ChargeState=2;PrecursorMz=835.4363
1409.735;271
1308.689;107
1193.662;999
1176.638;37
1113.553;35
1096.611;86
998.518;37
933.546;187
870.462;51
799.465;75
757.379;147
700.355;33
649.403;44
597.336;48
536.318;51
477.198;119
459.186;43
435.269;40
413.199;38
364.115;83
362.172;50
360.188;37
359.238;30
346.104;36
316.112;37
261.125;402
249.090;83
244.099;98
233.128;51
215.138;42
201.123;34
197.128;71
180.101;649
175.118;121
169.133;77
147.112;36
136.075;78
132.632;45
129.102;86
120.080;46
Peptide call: IM[+15.9949]TDPYVGQLTFLR, leaning; alternatively LM[+15.9949]TDPYVGQLTFIR, doubtful
The I/L forms fit the peaks equally well.
Neutral mass: 1668.858 Da
Assigned peaks, assuming the first:
1409.735;271 y12
1308.689;107 y11
1193.662;999 y10
1176.638;37 y10-NH3
1113.553;35 n/a
1096.611;86 y9
998.518;37 n/a
933.546;187 y8
870.462;51 n/a
799.465;75 n/a
757.379;147 n/a
700.355;33 n/a
649.403;44 y5
597.336;48 y10^2
536.318;51 y4
477.198;119 b4
459.186;43 b4-H2O
435.269;40 y3
413.199;38 b4-CH4SO
364.115;83 internal M[+15.9949]TD
362.172;50 b3
360.188;37 internal PYV
359.238;30 n/a
346.104;36 internal M[+15.9949]TD-H2O
316.112;37 n/a
261.125;402 b2
249.090;83 internal M[+15.9949]T
244.099;98 n/a
233.128;51 a2
215.138;42 internal LT
201.123;34 n/a
197.128;71 b2-CH4SO
180.101;649 n/a
175.118;121 y1
169.133;77 n/a
147.112;36 n/a
136.075;78 imm(Y)
132.632;45 n/a
129.102;86 n/a
120.080;46 imm(F)

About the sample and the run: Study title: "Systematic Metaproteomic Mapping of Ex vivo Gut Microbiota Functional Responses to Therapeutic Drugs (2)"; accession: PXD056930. The sample: organism: human gut metagenome; material: feces (ex vivo cultured gut microbiota). Protease used: trypsin. Instrument: Orbitrap Exploris 480, HCD.